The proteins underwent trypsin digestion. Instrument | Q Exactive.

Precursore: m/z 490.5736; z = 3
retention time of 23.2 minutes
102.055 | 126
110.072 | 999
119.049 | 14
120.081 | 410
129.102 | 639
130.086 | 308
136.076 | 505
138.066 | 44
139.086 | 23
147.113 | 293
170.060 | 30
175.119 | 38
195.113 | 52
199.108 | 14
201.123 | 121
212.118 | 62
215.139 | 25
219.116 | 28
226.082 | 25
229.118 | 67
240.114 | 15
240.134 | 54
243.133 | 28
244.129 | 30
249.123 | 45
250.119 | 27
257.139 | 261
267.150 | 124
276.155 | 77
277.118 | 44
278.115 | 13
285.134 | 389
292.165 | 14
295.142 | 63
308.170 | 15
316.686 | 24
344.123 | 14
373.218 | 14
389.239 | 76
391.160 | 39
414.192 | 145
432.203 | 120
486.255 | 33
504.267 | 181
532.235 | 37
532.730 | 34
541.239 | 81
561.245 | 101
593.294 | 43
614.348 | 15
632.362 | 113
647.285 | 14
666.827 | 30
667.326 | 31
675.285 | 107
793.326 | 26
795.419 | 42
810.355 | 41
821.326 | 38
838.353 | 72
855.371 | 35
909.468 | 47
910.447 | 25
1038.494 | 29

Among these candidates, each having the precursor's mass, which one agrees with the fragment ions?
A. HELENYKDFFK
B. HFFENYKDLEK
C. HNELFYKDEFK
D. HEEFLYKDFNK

Choose B, HFFENYKDLEK. b and y ions that find a matching peak: 2 for A, 16 for B, 3 for C and 2 for D.

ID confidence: very high, 99%
Peak labels:
- 110.072: immonium H
- 129.102: y1-18
- 136.076: immonium Y
- 120.081: immonium F
- 285.134: b2
- 130.086: y1-17
- 147.113: y1
- 257.139: a2
- 504.267: y4
- 414.192: b3-18
- 102.055: immonium E
- 267.150: internal FF-28
- 201.123: internal DL-28
- 432.203: b3
- 632.362: y5
- 675.285: b5
- 561.245: b4
- 541.239: b8^2
- 276.155: y2
- 389.239: y3
- 838.353: b6
- 229.118: internal DL
- 295.142: internal FF
- 909.468: y7
- 249.123: internal FE-28
- 277.118: internal FE
- 593.294: y9^2
- 795.419: y6
- 810.355: a6
- 391.160: internal FEN
- 821.326: b6-17
- 532.235: b8-18^2
- 532.730: b8-17^2
- 486.255: y4-18
- 667.326: y10^2 13C
- 666.827: y10^2
- 244.129: internal KD
- 243.133: internal LE
- 250.119: internal NY-28
- 215.139: internal LE-28
- 316.686: y5^2
- 308.170: y5-17^2
- 614.348: y5-18
- 292.165: internal YK
- 278.115: internal NY